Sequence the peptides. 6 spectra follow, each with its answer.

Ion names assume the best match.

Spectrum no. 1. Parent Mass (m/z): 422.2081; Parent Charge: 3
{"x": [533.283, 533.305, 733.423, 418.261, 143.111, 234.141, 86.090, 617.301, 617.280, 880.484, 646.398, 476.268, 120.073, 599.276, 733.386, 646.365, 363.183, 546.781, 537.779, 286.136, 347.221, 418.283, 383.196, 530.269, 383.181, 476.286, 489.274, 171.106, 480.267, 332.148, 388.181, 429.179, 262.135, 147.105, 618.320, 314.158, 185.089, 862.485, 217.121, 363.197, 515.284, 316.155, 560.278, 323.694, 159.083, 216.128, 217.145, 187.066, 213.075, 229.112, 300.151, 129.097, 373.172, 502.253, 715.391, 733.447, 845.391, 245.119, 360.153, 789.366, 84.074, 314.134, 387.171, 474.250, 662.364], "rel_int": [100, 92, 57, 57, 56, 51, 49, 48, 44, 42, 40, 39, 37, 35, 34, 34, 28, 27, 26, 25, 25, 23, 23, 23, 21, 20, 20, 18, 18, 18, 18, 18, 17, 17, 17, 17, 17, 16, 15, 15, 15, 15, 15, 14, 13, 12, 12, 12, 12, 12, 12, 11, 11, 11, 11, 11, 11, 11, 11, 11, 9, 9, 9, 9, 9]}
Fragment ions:
262.135: y2
363.183: y3
476.268: y4
662.364: y5
789.366: b6
530.269: y8-17^2
Sequence: TSLDWWITDK (90%)
Calculated mass: 1263.6136 Da
Intensity explained: 8%
Cleavages seen: 4 of 9
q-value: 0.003
Protein match: Lysosome membrane protein 2 (SCARB2, Q14108)
Organism: Homo sapiens
Measured neutral mass: 1263.602 Da

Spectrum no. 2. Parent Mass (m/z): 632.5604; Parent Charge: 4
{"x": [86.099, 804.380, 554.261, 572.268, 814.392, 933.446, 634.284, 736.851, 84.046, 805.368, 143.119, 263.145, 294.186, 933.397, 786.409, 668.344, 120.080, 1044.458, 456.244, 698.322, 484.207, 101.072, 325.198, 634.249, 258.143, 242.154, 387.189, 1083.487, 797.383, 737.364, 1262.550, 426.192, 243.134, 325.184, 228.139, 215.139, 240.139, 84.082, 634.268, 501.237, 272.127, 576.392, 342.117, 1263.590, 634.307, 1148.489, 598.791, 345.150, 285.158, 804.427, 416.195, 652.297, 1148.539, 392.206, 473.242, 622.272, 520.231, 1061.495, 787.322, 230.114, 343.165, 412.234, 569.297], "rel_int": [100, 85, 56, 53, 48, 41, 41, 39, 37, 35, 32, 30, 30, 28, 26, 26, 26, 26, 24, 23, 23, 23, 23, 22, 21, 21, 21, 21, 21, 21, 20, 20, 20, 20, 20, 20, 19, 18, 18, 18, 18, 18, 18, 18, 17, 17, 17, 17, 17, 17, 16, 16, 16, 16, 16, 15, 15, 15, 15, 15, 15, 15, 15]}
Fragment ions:
634.268: y5
804.380: y7
1061.495: y9
1148.489: y10
1262.550: y11
736.851: y13^2
230.114: b2
501.237: b5
572.268: b6
814.392: b8
258.143: y2-18
387.189: y3-18
1044.458: y9-17
484.207: b5-17
554.261: b6-18
797.383: b8-17
272.127: int DGV
84.082: imm(K-17)
86.099: imm(L/I)
101.072: imm(Q)
Sequence: TQDGVALEIQPLNSQEGIDNEEK (90%)
Calculated mass: 2526.2086 Da
Intensity explained: 41%
Cleavages seen: 10 of 22
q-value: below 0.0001
Protein match: Plasma membrane calcium-transporting ATPase 4 (ATP2B4, P23634)
Organism: Homo sapiens
Measured neutral mass: 2526.212 Da

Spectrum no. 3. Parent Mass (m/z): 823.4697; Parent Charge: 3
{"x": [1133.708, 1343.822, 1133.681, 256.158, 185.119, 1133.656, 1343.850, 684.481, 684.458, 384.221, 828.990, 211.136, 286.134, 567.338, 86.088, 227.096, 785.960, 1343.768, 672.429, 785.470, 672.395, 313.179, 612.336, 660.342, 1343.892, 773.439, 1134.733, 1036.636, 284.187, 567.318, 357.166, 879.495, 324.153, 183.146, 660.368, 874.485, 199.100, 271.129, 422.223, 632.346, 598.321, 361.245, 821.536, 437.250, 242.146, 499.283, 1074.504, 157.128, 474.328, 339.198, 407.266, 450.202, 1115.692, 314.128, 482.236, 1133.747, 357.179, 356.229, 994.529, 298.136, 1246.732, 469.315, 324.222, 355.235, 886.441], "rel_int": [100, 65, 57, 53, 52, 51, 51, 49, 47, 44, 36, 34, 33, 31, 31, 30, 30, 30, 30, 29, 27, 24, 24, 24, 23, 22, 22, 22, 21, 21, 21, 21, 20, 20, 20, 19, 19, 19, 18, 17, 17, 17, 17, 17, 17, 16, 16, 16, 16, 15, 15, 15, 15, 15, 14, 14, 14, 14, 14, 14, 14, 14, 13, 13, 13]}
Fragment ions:
361.245: y3
474.328: y4
684.458: y6
821.536: y7
1133.656: y10
567.338: y10^2
1246.732: y11
1343.822: y12
672.395: y12^2
879.495: y16^2
384.221: b5
612.336: b7
356.229: a5
324.153: int PEP
357.179: int AGLD
660.342: int PLPTNH
Sequence: IAAAGLDVTSPEPLPTNHPLLTLK (90%)
Calculated mass: 2467.3686 Da
Intensity explained: 26%
Cleavages seen: 10 of 23
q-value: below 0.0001
Protein match: Glyoxylate reductase/hydroxypyruvate reductase (GRHPR, Q9UBQ7)
Organism: Homo sapiens
Measured neutral mass: 2467.387 Da

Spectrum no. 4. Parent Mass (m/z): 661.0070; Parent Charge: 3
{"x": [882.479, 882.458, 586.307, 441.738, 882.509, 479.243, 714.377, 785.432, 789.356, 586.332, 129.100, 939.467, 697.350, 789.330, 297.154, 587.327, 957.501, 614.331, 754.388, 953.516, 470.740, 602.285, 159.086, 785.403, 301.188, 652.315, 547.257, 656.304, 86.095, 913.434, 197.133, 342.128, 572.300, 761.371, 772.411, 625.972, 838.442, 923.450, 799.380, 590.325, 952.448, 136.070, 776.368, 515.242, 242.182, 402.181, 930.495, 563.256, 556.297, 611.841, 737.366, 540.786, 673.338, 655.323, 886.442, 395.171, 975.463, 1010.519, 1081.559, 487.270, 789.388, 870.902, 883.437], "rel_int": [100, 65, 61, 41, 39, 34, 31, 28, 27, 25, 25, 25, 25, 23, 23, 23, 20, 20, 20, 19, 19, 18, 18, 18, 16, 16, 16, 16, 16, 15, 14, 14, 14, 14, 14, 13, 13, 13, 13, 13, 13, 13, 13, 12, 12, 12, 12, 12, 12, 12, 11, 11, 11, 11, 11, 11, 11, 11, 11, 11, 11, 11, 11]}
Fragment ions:
301.188: y3
714.377: y7
785.403: y8
882.458: y9
441.738: y9^2
953.516: y10
402.181: b3
673.338: b6
772.411: b7
886.442: b8
697.350: y7-17
838.442: y18-18^2
656.304: b6-17
754.388: b7-18
939.467: b9-18
1010.519: b10-18
1081.559: b11-18
655.323: parent-17^3
297.154: int PAQ
86.095: imm(L/I)
Sequence: WTNLGTVNAAAPAQPSTGPK (90%)
Calculated mass: 1980.0065 Da
Intensity explained: 33%
Cleavages seen: 9 of 19
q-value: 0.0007
Protein match: Amyloid beta A4 precursor protein-binding family B member 1-interacting protein (APBB1IP, Q7Z5R6)
Organism: Homo sapiens
Measured neutral mass: 1979.999 Da

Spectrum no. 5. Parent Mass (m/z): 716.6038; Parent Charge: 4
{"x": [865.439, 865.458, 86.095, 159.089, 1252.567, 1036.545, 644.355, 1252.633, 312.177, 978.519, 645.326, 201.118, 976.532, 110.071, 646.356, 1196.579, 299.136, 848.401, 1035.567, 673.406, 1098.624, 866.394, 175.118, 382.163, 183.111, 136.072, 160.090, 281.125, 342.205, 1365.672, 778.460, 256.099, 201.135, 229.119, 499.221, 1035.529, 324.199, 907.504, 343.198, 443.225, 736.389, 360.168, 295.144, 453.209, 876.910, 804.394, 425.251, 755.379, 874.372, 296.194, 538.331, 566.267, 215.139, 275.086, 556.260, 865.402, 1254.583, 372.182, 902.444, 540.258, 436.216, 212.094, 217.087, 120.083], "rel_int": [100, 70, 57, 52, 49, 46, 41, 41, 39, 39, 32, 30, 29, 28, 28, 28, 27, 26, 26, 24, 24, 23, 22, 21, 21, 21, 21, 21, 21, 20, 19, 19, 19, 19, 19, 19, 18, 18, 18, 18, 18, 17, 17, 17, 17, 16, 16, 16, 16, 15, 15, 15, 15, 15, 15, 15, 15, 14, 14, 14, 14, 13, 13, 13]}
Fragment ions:
175.118: y1
312.177: y2
865.439: y7
978.519: y8
1035.529: y9
1252.567: y11
1365.672: y12
755.379: y14^2
848.401: y16^2
876.910: y17^2
229.119: b2
342.205: b3
538.331: b5-18
907.504: b9-18
281.125: int PNS-18
299.136: int PNS
86.095: imm(L/I)
110.071: imm(H)
159.089: imm(W)
Sequence: EVIITPNSAWGGEGSLGC[Carbamidomethyl]GIGYGYLHR (90%)
Calculated mass: 2862.3759 Da
Intensity explained: 38%
Cleavages seen: 12 of 26
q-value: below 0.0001
Protein match: Golgi reassembly-stacking protein 2 (GORASP2, Q9H8Y8)
Organism: Homo sapiens
Measured neutral mass: 2862.386 Da

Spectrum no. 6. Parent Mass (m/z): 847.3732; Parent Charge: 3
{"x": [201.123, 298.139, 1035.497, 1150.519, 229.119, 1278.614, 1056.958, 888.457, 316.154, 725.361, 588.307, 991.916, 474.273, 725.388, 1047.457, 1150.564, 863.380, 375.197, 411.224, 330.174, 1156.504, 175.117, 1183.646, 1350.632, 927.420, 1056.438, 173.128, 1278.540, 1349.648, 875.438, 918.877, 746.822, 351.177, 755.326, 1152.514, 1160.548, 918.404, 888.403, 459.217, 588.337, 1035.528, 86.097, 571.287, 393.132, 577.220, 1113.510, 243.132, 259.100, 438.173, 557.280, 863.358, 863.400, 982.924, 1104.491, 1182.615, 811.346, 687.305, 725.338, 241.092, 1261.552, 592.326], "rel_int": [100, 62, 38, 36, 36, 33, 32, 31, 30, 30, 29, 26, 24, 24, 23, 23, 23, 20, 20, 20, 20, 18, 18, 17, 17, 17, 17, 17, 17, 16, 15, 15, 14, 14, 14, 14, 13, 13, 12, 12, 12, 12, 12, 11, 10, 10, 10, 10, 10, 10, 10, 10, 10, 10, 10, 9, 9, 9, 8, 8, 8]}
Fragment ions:
175.117: y1
375.197: y3
474.273: y4
588.307: y5
725.361: y6
1035.497: y8
1150.519: y9
1349.648: y11
755.326: y12^2
863.358: y14^2
991.916: y16^2
1056.438: y17^2
1156.504: y19^2
229.119: b2
316.154: b3
571.287: y5-17
1261.552: y10-17
746.822: y12-17^2
811.346: y13-17^2
918.404: y15-18^2
918.877: y15-17^2
982.924: y16-18^2
298.139: b3-18
411.224: b4-18
201.123: a2
243.132: int IE
351.177: int HNV
86.097: imm(L/I)
Sequence: DLSIEEQSEC[Carbamidomethyl]AQDFYHNVAER (99%)
Calculated mass: 2539.0921 Da
Intensity explained: 56%
Cleavages seen: 14 of 20
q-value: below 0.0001
Protein match: Rab5 GDP/GTP exchange factor (RABGEF1, Q9UJ41)
Organism: Homo sapiens
Measured neutral mass: 2539.098 Da

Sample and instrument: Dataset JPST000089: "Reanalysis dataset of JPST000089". Sample species: Homo sapiens. Peptides were identified with three search engines combined by a search-engine-independent score at 1% false discovery rate. Runs appear to be repeated analyses of one cell line without experimental groups. Proteolysis: trypsin. MS/MS acquired on TripleTOF 5600.